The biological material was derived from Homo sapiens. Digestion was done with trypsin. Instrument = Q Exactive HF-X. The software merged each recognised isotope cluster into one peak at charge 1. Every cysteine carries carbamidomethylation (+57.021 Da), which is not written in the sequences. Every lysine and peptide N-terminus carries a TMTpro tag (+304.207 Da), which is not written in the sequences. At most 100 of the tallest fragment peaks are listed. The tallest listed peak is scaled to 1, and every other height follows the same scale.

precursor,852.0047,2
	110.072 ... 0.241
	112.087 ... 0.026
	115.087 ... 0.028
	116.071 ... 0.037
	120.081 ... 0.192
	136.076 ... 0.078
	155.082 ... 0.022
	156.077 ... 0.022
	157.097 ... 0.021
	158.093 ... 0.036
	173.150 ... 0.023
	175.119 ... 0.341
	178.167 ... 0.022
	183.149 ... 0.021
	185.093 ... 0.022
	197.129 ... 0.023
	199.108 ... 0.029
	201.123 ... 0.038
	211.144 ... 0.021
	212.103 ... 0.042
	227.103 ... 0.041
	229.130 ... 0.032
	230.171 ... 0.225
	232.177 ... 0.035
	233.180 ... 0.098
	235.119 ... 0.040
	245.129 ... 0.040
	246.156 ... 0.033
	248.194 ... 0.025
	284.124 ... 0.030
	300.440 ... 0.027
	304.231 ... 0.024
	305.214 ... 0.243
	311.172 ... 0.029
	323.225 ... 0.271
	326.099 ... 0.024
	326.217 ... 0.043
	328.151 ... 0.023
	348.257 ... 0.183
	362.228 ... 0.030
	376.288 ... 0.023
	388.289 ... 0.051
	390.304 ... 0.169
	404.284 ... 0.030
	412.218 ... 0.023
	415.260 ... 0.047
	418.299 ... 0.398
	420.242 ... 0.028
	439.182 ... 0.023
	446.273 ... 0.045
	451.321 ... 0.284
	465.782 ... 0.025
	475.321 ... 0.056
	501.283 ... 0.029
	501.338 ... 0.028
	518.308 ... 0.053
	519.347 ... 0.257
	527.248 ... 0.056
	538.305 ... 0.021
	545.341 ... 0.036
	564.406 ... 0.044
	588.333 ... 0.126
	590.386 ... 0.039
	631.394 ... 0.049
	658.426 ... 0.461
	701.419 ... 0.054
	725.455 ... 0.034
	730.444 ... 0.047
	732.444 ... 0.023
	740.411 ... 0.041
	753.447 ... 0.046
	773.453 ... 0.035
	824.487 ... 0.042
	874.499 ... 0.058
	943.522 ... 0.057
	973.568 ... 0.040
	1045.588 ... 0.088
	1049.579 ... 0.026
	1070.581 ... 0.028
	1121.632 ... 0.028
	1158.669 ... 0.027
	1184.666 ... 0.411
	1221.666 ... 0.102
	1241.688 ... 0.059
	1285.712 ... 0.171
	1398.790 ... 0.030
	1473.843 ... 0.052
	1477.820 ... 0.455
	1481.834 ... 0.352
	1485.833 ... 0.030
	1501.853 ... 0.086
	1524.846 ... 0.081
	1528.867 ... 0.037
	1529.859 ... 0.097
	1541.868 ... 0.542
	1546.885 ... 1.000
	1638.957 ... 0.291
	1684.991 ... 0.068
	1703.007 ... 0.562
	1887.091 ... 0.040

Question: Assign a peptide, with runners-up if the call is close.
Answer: LTPNVTDIVSIAR, secure, 99%

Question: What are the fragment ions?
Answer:
112.09: imm(R-NH3)
158.09: y1-NH3
175.12: y1
229.13: y2-NH3
246.16: y2
305.21: tag ion
311.17: internal PNV
390.30: a1
412.22: internal TPNV
418.30: b1
446.27: y4
501.34: b2-H2O
519.35: b2
527.25: internal PNVTD
545.34: y5
658.43: y6
730.44: b4
773.45: y7
874.50: y8
973.57: y9
1045.59: b7
1070.58: y10-NH3
1158.67: b8
1184.67: y11
1285.71: y12
1703.01: prec